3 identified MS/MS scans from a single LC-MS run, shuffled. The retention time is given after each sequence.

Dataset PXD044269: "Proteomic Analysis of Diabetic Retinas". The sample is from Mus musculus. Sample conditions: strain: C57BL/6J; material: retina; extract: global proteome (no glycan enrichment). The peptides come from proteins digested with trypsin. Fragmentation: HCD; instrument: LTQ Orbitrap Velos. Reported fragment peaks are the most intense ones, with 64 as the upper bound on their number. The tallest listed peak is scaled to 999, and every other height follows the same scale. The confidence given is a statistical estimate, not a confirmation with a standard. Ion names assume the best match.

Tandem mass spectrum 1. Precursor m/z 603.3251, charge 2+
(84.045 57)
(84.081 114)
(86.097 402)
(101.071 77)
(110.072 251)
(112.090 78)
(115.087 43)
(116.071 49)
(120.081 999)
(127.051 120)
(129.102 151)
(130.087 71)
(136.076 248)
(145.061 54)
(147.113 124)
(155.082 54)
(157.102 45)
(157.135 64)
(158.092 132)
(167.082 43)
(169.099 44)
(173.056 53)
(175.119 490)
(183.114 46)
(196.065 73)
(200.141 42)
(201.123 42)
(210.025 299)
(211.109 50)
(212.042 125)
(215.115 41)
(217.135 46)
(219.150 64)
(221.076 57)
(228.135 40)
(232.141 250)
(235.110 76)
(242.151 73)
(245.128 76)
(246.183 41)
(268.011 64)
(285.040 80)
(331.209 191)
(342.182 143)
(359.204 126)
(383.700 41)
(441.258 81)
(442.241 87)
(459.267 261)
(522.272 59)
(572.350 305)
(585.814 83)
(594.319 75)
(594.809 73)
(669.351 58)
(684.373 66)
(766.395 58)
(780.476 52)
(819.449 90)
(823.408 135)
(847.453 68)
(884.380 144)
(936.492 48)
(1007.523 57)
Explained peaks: imm F at 120.081 | y_1 at 175.119 | imm L/I at 86.097 | imm Y at 136.076 | y_3-NH3 at 342.182 | y_7 at 823.408 | y_1-NH3 at 158.092 | y_3 at 359.204 | a_7 at 819.449 | y_2-NH3 at 245.128 | precursor-H2O^2 at 594.319 | internal-ALG at 242.151 | precursor-NH3^2 at 594.809 | b_7 at 847.453 | b_6 at 684.373 | y_4 at 522.272 | y_6 at 766.395 | y_9 at 1007.523 | internal-GP at 155.082 | y_8 at 936.492 | y_6^2 at 383.700
Peptide: (ac)-RALGPFYPSR (confidence 85%); else anything else (confidence 15%)
RT (min): 26.5

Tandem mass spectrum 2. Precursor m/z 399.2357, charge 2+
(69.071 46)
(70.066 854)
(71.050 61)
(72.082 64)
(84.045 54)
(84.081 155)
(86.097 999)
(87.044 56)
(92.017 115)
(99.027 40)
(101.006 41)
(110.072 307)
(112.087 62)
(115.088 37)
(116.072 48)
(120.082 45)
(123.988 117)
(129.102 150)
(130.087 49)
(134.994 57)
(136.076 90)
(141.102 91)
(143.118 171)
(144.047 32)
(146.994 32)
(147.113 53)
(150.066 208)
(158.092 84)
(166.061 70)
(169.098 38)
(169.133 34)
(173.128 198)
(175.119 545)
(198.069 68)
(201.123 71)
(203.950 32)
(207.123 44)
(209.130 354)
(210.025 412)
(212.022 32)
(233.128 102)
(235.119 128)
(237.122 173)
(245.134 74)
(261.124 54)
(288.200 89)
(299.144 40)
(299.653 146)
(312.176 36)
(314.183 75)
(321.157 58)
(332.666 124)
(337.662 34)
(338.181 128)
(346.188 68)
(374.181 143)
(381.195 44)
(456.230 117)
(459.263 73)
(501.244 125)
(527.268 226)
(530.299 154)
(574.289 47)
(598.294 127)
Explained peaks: imm L/I at 86.097 | imm P at 70.066 | y_1 at 175.119 | a_2 at 143.118 | y_5 at 530.299 | y_2 at 288.200 | y_1-NH3 at 158.092 | y_6^2 at 314.183 | y_4 at 459.263 | imm R-NH3 at 112.087
Peptide: GIPAGNIR (confidence 95%)
RT (min): 17.4

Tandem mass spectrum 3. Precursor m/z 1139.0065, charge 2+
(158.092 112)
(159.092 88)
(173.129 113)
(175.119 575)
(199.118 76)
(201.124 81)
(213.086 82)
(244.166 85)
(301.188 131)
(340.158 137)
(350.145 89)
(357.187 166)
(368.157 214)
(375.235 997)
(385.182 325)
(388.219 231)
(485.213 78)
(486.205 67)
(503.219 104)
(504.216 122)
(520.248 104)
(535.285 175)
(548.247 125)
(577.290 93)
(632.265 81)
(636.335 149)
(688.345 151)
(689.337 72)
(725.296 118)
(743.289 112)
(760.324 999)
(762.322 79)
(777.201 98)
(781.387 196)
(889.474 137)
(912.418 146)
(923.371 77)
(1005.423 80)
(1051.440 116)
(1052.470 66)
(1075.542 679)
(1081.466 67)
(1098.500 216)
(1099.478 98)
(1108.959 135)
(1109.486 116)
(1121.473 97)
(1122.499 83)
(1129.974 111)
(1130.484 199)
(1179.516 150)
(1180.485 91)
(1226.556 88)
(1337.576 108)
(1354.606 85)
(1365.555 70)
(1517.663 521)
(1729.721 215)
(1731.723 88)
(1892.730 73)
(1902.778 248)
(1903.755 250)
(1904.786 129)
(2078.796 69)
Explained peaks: b_6 at 760.324 | y_3 at 375.235 | y_1 at 175.119 | y_12 at 1517.663 | b_3 at 385.182 | b_15 at 1902.778 | y_9 at 1098.500 | b_3-NH3 at 368.157 | precursor-NH3^2 at 1130.484 | y_7 at 781.387 | a_3 at 357.187 | b_9 at 1179.516 | y_8 at 912.418 | b_4 at 548.247 | b_8 at 1051.440 | internal-SI-CO at 173.129 | y_1-NH3 at 158.092 | b_6-NH3 at 743.289 | y_11-NH3 at 1337.576 | a_4 at 520.248 | y_5 at 577.290 | y_10 at 1226.556 | imm W at 159.092 | y_11 at 1354.606 | internal-PD at 213.086 | internal-SI at 201.124 | internal-PDYQQ at 632.265 | b_7 at 923.371 | b_1 at 199.118 | y_9-NH3 at 1081.466
Peptide: (ac)-RGEYPDYQQWMGFSDSIR (confidence 90%)
RT (min): 32.0